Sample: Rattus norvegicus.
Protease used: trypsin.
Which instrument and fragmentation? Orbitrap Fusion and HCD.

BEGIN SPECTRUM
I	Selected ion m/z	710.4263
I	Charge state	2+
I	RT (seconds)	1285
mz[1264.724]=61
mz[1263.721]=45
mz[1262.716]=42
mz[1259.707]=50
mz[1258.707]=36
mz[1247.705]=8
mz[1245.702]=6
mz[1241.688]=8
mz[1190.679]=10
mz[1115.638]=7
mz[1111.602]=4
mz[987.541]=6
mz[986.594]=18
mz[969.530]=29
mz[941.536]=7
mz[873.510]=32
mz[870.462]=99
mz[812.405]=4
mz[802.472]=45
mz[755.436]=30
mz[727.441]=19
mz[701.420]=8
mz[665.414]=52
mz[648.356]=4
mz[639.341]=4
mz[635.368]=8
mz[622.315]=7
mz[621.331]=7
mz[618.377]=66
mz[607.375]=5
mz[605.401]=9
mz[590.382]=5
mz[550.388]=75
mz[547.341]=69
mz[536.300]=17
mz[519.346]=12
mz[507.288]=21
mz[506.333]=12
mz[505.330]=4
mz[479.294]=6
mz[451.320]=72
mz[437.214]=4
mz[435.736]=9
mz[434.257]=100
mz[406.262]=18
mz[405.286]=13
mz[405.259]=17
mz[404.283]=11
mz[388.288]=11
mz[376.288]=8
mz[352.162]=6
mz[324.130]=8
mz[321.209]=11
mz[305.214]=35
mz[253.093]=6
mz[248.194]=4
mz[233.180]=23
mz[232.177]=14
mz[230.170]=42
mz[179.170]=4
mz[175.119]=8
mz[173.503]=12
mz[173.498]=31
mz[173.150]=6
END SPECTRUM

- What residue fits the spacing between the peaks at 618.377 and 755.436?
  The separation is 137.059, consistent with histidine (H) at residue mass 137.059.

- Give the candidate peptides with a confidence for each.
  (tmtpro)-EIAHDVK(tmtpro) - high

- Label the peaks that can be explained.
  internal HD 253.093
tag ion 305.214
internal AHD 324.130
internal HDV 352.162
a1 406.262
b1 434.257
b5^2+ 435.736
internal IAHD 437.214
y1 451.320
a2 519.346
b2 547.341
y2 550.388
a3 590.382
b3 618.377
y3 665.414
precursor-H2O^2+ 701.420
a4 727.441
b4 755.436
y4 802.472
b5 870.462
y5 873.510
a6 941.536
b6 969.530
y6 986.594

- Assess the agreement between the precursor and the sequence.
  The calculated m/z equals 710.4262; accordingly, the error equals +0.1 ppm.

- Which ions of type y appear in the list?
  y1, y2, y3, y4, y5 and y6.

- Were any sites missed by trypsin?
  No missed sites.